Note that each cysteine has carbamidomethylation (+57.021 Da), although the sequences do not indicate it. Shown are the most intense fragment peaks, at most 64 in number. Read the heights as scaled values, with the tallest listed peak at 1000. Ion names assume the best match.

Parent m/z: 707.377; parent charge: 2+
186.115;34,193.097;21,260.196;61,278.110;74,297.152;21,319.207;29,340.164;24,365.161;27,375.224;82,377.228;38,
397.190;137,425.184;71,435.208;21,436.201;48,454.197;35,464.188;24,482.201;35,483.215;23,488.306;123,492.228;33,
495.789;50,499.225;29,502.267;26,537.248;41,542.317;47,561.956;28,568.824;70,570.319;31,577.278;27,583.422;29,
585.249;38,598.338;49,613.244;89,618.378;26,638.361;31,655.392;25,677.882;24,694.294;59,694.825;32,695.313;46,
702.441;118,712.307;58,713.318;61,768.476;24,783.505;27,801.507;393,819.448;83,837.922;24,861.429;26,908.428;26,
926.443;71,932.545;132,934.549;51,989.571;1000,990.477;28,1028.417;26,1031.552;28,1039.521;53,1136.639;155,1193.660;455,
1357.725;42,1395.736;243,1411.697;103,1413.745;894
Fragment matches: y2 +LK (260.196) | y3 +D (375.224) | y4 +I (488.306) | y5 +K[hydroxyisobutyryl] (702.441) | y6 +V (801.507) | y7 +M (932.545) | y8 +G (989.571) | y9 +F (1136.639) | y9^2 (568.824) | y10 +G (1193.660) | b3 +GYG (278.110) | b4 +F (425.184) | b5 +G (482.201) | b6 +M (613.244) | b7 +V (712.307) | b8 +K[hydroxyisobutyryl] (926.443) | b9 +I (1039.521) | y6-H2O (783.505) | b5-H2O (464.188) | b7-H2O (694.294) | b8-H2O (908.428) | a2 (193.097) | a6 (585.249) | precursor (1413.745) | FGMV internal (435.208) | GMVK[hydroxyisobutyryl] internal (502.267) | VK[hydroxyisobutyryl]ID internal (542.317)
Proposed peptide: GYGFGMVK[hydroxyisobutyryl]IDLK (confidence 90%)
PTMs: hydroxyisobutyrylation on K8
Theoretical neutral mass: 1412.7374 Da
Matched intensity: 72%
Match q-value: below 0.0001
Source protein: Non-selective voltage-gated ion channel VDAC3 (Vdac3, Q60931)
Location: 21-32
Organism: Mus musculus
Observed mass: 1412.739 Da
Order taken from the database: G1-Y2, L11-K12

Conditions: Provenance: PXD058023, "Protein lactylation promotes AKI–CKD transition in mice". The sample material stems from Mus musculus. Sample conditions: material: kidney. Proteolysis was carried out with trypsin. These spectra were measured on timsTOF Pro. Fragment m/z values are singly charged equivalents where a charge could be assigned, and as recorded otherwise.